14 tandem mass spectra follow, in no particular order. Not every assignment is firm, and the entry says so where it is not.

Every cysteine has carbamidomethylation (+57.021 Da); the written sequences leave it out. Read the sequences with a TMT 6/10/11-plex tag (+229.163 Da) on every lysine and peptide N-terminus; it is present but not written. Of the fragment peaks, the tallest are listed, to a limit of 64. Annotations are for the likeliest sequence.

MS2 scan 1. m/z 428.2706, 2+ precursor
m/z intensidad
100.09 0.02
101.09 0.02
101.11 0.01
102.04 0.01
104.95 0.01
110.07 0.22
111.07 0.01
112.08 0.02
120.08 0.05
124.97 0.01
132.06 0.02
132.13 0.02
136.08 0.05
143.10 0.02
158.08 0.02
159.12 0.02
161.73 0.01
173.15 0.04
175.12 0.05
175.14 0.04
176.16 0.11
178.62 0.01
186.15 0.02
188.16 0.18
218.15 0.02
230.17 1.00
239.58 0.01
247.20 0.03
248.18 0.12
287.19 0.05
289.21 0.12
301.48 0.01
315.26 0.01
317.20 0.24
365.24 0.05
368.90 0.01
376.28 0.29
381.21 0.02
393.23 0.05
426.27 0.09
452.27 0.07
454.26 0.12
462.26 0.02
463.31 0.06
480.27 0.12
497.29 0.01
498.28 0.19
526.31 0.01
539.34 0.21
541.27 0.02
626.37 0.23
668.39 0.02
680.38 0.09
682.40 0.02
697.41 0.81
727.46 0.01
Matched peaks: nothing assigned
Candidates, best first: unassigned
Measured neutral mass: 854.527 Da

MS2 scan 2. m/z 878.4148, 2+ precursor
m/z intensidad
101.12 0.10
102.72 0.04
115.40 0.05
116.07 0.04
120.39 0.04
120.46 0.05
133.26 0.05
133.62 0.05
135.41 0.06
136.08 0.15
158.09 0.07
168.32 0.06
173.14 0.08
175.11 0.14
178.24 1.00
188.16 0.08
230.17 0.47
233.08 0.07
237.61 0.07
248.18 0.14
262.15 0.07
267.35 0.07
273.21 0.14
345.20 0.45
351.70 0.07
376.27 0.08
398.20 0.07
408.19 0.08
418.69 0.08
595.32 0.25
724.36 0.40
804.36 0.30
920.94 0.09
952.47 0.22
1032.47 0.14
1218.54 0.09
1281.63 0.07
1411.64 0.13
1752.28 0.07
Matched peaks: nothing assigned
Candidates, best first: unassigned
Measured neutral mass: 1754.815 Da

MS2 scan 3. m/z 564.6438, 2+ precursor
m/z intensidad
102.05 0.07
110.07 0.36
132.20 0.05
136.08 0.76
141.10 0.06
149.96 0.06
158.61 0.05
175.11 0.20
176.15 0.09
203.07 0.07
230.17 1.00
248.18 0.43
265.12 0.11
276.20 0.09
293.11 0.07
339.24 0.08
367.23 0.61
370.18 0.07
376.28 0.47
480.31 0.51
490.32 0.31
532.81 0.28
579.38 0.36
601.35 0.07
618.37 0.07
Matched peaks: nothing assigned
Candidates, best first: none found
Measured neutral mass: 1127.273 Da

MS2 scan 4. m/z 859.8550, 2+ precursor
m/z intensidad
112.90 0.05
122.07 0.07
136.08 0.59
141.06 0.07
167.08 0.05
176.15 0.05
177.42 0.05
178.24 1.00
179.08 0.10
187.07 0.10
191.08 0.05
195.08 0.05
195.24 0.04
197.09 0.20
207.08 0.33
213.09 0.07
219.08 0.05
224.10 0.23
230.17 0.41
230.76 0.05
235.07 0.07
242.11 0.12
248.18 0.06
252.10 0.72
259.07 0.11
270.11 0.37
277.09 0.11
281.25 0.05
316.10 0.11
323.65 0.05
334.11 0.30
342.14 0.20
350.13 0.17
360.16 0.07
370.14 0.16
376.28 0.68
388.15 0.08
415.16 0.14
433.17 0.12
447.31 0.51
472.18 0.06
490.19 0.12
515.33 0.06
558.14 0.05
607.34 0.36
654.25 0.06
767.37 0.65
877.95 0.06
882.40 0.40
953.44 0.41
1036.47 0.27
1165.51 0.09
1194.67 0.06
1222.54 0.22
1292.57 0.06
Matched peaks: nothing assigned
Candidates, best first: unknown
Measured neutral mass: 1717.695 Da

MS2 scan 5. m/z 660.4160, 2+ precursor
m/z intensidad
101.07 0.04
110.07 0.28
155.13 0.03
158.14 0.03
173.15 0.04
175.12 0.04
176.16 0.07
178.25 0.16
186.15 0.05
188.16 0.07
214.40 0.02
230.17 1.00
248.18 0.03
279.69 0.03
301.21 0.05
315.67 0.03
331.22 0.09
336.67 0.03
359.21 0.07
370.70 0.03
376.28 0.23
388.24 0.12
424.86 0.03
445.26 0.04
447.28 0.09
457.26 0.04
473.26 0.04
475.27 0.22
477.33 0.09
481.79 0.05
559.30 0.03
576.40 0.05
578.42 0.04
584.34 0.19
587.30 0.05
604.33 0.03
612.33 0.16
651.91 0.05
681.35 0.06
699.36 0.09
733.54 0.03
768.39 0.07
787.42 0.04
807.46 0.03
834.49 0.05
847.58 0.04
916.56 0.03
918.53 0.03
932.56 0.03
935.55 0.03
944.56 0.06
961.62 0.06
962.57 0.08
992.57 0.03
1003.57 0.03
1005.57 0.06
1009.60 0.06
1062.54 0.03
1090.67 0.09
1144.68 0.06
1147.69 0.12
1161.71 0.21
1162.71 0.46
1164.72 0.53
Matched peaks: nothing assigned
Candidates, best first: unassigned
Measured neutral mass: 1318.817 Da

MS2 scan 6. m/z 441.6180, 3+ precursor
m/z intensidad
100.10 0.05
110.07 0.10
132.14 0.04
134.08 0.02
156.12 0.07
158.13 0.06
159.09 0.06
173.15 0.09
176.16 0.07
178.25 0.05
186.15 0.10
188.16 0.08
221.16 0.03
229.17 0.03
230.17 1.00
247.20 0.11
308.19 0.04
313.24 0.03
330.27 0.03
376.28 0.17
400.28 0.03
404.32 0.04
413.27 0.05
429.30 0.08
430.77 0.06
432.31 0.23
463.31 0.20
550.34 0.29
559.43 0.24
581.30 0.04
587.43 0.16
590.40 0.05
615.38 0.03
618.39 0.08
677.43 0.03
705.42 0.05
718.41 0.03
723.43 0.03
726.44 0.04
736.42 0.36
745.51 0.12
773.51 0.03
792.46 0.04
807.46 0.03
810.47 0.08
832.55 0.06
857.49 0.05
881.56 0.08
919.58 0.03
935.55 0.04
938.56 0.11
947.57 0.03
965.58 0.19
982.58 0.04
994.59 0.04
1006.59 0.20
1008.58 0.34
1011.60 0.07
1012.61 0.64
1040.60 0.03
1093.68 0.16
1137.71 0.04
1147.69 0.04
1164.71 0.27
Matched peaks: nothing assigned
Candidates, best first: unassigned
Measured neutral mass: 1321.832 Da

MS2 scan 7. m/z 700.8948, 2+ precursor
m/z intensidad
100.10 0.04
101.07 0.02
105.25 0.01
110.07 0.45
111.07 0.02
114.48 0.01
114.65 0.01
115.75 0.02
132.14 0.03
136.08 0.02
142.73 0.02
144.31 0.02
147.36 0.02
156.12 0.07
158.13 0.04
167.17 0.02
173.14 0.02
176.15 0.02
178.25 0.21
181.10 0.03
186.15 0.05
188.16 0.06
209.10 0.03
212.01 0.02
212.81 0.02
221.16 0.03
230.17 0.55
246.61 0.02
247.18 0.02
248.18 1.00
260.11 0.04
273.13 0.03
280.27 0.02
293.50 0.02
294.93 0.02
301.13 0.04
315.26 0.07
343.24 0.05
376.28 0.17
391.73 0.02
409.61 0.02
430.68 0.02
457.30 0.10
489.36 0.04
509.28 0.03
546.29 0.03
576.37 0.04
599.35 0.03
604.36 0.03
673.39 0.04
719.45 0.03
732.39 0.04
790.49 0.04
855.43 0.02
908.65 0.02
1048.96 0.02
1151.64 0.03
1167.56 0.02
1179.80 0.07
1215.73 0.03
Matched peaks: nothing assigned
Candidates, best first: unknown
Measured neutral mass: 1399.775 Da

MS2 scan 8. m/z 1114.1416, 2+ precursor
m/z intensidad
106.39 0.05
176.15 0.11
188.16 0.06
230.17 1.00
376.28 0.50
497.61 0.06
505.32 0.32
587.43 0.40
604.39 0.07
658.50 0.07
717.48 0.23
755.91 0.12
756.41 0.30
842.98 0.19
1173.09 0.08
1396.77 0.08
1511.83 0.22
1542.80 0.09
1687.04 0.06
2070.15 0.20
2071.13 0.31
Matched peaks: nothing assigned
Candidates, best first: no confident match
Measured neutral mass: 2226.269 Da

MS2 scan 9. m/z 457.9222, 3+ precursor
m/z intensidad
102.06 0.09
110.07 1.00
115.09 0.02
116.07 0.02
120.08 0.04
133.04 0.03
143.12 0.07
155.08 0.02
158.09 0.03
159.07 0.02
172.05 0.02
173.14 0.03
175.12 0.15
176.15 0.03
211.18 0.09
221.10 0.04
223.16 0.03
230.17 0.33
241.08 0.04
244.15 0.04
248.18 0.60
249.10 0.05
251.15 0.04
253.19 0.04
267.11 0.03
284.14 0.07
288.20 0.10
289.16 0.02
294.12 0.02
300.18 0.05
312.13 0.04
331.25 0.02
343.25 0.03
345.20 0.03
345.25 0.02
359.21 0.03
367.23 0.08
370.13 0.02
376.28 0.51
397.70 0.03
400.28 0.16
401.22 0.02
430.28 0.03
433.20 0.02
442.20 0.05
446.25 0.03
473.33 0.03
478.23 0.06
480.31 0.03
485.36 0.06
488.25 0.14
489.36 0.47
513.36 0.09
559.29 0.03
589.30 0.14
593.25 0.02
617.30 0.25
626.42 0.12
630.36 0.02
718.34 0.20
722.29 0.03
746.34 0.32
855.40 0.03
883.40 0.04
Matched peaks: nothing assigned
Candidates, best first: no confident match
Measured neutral mass: 1370.745 Da

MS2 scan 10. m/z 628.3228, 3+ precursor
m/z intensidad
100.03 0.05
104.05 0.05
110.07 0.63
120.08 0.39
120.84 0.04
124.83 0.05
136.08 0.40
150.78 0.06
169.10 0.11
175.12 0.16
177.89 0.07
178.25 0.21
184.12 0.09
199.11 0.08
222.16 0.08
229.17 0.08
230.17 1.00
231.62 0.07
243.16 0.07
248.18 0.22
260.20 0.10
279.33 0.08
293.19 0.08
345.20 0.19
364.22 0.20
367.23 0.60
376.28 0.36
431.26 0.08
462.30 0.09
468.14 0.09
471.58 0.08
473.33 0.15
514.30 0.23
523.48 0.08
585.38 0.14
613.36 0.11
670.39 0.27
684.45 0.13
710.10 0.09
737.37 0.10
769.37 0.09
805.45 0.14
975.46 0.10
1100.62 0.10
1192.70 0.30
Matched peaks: nothing assigned
Candidates, best first: unknown
Measured neutral mass: 1881.947 Da

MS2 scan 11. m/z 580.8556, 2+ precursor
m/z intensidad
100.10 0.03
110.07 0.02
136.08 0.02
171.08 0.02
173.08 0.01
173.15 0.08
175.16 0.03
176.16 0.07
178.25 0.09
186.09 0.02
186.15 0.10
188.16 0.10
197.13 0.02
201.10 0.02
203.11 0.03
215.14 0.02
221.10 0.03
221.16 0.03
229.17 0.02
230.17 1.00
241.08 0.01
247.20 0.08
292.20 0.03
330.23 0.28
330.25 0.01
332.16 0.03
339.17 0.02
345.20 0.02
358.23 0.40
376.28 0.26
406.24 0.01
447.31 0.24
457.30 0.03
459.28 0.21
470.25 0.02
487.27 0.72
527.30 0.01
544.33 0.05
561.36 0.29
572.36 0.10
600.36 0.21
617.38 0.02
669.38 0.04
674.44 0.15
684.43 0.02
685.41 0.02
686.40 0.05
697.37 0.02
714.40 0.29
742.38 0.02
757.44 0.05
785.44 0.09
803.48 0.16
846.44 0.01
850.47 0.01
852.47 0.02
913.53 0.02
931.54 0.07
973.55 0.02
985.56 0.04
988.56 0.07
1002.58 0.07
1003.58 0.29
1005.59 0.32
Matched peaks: nothing assigned
Candidates, best first: unidentified
Measured neutral mass: 1159.697 Da

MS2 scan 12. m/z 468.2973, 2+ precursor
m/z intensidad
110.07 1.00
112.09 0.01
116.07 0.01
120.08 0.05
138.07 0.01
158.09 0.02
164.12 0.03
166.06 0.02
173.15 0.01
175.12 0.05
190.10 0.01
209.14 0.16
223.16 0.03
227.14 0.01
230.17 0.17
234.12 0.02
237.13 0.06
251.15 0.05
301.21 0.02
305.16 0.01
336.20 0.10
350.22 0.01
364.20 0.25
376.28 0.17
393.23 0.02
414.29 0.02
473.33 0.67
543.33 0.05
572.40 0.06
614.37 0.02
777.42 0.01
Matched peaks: nothing assigned
Candidates, best first: not identified
Measured neutral mass: 934.580 Da

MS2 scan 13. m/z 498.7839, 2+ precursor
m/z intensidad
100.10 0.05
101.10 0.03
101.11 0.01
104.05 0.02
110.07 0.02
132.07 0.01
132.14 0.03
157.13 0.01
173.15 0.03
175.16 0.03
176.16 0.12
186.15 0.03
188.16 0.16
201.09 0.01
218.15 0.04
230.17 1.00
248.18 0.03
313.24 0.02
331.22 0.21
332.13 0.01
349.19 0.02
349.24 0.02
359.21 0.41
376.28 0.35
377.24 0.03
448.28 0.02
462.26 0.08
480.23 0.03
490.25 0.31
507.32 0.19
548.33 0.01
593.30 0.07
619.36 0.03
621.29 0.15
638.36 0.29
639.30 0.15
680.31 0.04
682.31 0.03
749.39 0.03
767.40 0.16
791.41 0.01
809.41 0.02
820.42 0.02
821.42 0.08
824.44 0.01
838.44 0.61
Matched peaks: nothing assigned
Candidates, best first: unassigned
Measured neutral mass: 995.553 Da

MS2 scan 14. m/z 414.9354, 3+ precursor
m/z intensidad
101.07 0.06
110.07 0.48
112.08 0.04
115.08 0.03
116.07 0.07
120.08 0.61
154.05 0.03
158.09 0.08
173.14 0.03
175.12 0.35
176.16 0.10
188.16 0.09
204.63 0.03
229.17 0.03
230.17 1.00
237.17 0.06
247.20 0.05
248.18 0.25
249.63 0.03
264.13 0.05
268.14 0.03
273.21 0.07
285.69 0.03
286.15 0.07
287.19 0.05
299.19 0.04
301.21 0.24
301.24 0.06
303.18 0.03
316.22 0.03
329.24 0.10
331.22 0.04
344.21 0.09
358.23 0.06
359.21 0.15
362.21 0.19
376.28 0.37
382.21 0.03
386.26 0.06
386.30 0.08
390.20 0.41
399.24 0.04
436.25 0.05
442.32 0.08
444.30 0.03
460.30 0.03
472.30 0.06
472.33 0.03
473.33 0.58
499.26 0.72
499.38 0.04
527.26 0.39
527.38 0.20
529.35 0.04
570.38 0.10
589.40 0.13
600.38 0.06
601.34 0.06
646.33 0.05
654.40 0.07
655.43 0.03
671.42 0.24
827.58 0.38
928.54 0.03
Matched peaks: nothing assigned
Candidates, best first: not identified
Measured neutral mass: 1241.784 Da

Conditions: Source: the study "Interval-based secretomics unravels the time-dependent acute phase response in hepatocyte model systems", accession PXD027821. The sample originates from Homo sapiens. Proteins were proteolysed with trypsin. The experiment used Q Exactive as its mass spectrometer.